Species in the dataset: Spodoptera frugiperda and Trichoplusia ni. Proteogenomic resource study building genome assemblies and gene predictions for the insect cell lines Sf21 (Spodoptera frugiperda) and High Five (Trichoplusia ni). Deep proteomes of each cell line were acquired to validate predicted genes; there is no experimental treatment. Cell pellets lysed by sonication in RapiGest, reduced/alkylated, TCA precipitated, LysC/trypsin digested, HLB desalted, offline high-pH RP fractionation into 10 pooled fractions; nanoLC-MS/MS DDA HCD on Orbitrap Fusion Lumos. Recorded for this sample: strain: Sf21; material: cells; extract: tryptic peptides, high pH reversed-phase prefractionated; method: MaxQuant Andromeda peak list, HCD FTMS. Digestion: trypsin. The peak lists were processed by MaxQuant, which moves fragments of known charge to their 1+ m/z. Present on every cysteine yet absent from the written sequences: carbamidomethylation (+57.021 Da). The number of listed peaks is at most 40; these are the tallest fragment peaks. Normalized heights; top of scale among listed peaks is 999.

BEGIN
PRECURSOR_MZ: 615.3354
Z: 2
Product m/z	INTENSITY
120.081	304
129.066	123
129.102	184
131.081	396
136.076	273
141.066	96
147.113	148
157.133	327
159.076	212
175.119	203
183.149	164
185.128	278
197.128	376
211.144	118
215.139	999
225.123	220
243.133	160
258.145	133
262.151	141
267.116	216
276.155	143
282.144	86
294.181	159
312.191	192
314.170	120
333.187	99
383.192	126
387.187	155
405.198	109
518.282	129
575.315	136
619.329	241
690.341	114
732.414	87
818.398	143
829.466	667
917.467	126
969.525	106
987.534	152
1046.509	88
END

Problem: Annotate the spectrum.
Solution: 215.139: a2 | 829.466: y7 | 131.081: int. GT-CO | 619.329: y5 | 225.123: b2-H2O | 159.076: int. GT | 312.191: int. TPL | 129.102: y1-H2O | 183.149: int. PL-CO | 243.133: b2 | 294.181: int. TPL-H2O | 387.187: y3-H2O | 987.534: y9 | 147.113: y1 | 276.155: y2 | 258.145: y2-H2O | 518.282: y4 | 383.192: b4-H2O | 211.144: int. PL | 405.198: y3 | 969.525: y9-H2O | 141.066: int. GT-H2O | 732.414: y6 | 282.144: b3-H2O

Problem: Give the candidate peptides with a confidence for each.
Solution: EIGTPLTIEEK (firm)

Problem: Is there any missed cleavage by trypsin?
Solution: Count: 0.

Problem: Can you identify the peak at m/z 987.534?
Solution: Identity of m/z 987.534: y9 - the last 9 residues (GTPLTIEEK), charge 1+.

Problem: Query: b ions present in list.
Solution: b2.

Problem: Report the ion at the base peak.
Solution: That peak, m/z 215.139, is a2: the first 2 residues (EI), charge 1+, minus CO.